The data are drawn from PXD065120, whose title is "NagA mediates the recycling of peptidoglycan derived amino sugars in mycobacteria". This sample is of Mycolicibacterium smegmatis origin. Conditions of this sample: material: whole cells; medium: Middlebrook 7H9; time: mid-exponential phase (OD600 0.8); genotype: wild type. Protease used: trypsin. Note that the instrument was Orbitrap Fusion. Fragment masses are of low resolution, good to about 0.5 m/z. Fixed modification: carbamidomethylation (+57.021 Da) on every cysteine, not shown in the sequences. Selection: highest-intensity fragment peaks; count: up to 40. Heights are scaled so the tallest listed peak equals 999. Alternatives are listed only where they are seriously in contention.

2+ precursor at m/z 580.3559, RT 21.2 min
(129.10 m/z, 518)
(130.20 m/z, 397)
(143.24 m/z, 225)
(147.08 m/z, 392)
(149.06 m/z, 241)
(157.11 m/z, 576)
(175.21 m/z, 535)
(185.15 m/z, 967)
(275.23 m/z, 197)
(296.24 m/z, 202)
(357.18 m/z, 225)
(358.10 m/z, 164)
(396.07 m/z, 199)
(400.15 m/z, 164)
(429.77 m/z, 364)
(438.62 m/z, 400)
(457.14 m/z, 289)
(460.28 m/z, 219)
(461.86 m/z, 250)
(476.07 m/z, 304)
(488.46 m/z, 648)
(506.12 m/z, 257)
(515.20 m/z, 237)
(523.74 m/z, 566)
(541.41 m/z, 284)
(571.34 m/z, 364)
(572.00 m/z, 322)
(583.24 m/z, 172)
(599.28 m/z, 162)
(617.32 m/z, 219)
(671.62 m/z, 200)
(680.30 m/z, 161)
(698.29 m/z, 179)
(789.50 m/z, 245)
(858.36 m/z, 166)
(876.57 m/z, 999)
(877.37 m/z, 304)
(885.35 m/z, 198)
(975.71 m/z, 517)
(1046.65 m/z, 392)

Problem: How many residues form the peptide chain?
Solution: 11 residues.

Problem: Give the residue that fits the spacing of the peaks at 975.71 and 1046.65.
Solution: With a residue mass of 71.04, alanine (A) matches the gap of 70.94.

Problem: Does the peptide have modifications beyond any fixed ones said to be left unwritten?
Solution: No, nothing to report.

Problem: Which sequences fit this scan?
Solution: IAVSGDKLTKK 0.99

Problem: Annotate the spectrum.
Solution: 147.08 -> y1 +K; 275.23 -> y2 +K; 617.32 -> y5 +KLT; 789.50 -> y7 +GD; 876.57 -> y8 +S; 975.71 -> y9 +V; 488.46 -> y9^2+; 1046.65 -> y10 +A; 523.74 -> y10^2+; 185.15 -> b2 +IA; 129.10 -> y1-H2O; 157.11 -> a2; 571.34 -> prec-H2O^2+; 877.37 -> y8 iso1

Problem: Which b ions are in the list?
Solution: b2.